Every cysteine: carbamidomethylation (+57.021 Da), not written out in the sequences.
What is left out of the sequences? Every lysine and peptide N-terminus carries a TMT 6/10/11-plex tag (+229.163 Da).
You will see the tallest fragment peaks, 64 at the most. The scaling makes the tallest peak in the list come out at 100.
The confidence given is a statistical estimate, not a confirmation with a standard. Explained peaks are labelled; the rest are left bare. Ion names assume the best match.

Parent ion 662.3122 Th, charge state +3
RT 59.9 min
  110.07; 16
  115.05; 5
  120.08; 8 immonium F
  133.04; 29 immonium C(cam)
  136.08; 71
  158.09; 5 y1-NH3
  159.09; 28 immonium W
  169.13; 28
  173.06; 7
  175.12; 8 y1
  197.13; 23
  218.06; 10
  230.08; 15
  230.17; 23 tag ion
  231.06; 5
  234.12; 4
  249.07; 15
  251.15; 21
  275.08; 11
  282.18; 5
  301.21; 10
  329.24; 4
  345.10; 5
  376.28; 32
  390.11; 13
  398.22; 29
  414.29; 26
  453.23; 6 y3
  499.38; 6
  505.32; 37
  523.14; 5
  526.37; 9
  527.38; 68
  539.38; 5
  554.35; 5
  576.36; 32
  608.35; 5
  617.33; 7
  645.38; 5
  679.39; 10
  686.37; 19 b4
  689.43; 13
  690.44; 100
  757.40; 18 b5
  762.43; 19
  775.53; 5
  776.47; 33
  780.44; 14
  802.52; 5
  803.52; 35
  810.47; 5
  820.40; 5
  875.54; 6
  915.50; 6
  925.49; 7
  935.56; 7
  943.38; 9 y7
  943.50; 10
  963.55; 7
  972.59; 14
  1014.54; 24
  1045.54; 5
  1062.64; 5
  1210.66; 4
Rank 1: NINDAWVCTNDMFR
Match confidence: probable, 90%
Other contenders: nothing close
Modifications: only the fixed ones
Elemental formula: C82[13C]4H130N23[15N]O26S2
Error: +0.7 ppm
Intensity explained: 15%
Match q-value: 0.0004
Neutral mass: 1983.915 Da
Order taken from the database: N1-D4, W6-V7, C8-D11, M12-F13

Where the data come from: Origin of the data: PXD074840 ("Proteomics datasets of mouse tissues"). Taxon: Mus musculus. Recorded for this sample: strain: C57BL/6N; sex: male and female mixed in TMT set. Protease for the digest: trypsin. Spectra were acquired by HCD fragmentation; the instrument was Orbitrap Exploris 240.